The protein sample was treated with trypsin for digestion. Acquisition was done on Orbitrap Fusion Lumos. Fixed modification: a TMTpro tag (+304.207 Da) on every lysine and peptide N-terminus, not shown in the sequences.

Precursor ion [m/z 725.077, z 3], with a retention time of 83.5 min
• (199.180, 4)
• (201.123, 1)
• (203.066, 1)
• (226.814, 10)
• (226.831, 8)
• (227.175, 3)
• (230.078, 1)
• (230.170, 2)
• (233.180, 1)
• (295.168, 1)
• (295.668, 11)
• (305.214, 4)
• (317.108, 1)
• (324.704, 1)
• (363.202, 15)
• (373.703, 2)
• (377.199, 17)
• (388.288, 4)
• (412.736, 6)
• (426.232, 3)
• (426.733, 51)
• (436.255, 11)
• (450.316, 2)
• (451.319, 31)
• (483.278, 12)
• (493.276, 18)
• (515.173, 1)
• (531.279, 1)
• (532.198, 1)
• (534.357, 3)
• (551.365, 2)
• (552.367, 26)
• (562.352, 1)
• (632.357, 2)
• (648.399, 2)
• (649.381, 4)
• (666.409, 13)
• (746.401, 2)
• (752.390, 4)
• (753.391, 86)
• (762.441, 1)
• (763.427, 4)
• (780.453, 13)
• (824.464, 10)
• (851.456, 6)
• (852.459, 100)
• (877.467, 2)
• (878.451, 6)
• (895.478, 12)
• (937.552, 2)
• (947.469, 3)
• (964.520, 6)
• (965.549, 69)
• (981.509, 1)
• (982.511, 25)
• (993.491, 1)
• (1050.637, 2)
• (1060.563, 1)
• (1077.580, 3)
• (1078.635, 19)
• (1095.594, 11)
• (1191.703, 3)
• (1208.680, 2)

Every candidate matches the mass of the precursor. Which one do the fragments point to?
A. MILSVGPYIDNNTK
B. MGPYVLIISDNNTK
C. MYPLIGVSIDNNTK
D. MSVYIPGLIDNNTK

B

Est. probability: 99%
Peak labels: int LI-CO = 199.180; int IS = 201.123; int SD = 203.066; int LI = 227.175; int DN = 230.078; whole tag = 305.214; int SDN = 317.108; y3-H2O++ = 324.704; b1 = 436.255; y1 = 451.319; b2 = 493.276; y2-H2O = 534.357; y2 = 552.367; y3-H2O = 648.399; y3-NH3 = 649.381; y3 = 666.409; b4 = 753.391; y4-H2O = 762.441; y4-NH3 = 763.427; y4 = 780.453; a5 = 824.464; b5 = 852.459; y5-H2O = 877.467; y5-NH3 = 878.451; y5 = 895.478; a6 = 937.552; b6 = 965.549; y6 = 982.511; a7 = 1050.637; y7-H2O = 1077.580; b7 = 1078.635; y7 = 1095.594; b8 = 1191.703; y8 = 1208.680